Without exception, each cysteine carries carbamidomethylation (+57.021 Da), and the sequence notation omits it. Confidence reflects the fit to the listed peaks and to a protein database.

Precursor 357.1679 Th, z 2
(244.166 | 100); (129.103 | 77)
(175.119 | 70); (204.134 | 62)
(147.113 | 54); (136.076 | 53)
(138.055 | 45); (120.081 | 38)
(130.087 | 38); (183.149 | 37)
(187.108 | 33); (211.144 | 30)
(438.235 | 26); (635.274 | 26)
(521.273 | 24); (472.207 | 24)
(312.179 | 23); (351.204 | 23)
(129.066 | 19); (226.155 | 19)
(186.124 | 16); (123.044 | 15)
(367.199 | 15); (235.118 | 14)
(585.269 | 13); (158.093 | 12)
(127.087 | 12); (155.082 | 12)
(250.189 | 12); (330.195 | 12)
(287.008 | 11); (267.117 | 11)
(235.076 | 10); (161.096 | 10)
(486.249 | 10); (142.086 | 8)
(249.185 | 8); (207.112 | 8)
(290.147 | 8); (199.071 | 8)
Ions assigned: y1 +K 147.113, y2 +G 204.134, y3 +F 351.204, y4 +S 438.235, y5 +M(ox) 585.269, b2 +GA 129.066, y1-H2O 129.103, y1-NH3 130.087, y2-H2O 186.124, y2-NH3 187.108, y5-CH4SO 521.273, imm. F 120.081
Candidates, best first:
1. GAM(ox)SFGK, probability 0.99
Formula: C30H48N8O10S
Monoisotopic mass: 712.3214 Da
Precursor error: -0.2 ppm
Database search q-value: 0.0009
Observed mass: 712.321 Da

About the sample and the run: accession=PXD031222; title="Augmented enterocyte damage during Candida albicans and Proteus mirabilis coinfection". Species in the dataset: Candida albicans and Proteus mirabilis HI4320. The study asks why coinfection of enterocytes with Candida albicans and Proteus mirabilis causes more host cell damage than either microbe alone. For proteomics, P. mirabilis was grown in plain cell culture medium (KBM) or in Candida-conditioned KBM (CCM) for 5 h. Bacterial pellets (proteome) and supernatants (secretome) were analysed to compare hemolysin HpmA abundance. Sample conditions: strain: HI4320; medium: KBM cell culture medium; treatment: none (unconditioned medium); time: 5 h. Proteolytic enzyme: trypsin. The measurements were made on Q Exactive HF.